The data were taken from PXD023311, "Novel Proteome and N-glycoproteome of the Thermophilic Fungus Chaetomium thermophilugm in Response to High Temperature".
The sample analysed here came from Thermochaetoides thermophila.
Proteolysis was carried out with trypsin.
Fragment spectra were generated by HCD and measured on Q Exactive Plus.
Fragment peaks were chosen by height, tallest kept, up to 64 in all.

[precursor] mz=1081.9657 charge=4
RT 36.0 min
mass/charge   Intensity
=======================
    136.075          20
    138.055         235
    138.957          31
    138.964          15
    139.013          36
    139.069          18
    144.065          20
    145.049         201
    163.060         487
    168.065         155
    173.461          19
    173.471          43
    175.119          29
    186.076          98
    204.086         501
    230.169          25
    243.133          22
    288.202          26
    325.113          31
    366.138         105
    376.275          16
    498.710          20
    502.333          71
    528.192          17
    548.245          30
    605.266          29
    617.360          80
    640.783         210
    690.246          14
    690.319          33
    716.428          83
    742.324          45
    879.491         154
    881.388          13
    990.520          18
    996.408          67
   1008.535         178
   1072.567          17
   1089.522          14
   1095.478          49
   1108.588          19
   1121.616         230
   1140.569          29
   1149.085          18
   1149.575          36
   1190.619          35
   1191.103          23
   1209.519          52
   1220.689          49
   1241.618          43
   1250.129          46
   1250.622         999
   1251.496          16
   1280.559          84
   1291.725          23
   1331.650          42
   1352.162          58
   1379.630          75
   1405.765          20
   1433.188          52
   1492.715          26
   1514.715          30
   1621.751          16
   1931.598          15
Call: (tmt)-N(HexNAc2Hex10)C(cam)SSDVNAVIEYVDTILR as its M+1 isotope
Posterior probability: 90%
Formula: C171[13C]4H288N27[15N]O94S
Monoisotopic mass: 4322.8442 Da
Explained intensity: 62%
Bonds covered: 11 of 17
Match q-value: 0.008
Source protein: Serine-type peptidase-like protein (CTHT_0045610, G0S9E9)
Location: 232-249
Peak labels: Y1 2+ 1250.622, HexNAc oxonium 204.086, HexNAc fragment oxonium 138.055, y9 1121.616, y8 1008.535, HexNAc-2H2O oxonium 168.065, y7 879.491, HexHexNAc oxonium 366.138, HexNAc-H2O oxonium 186.076, y6 716.428, y5 617.360, y4 502.333, Y2 2+ 1352.162, Y3 2+ 1433.188, y10 1220.689, y1 175.119, y2 288.202, tag ion 230.169, y11 1291.725, int(IE) 243.133, HexNAc fragment oxonium 144.065, y12 1405.765, imm. Y 136.075, Y0 2+ 1149.085, y8-H2O 990.520, Hex2HexNAc oxonium 528.192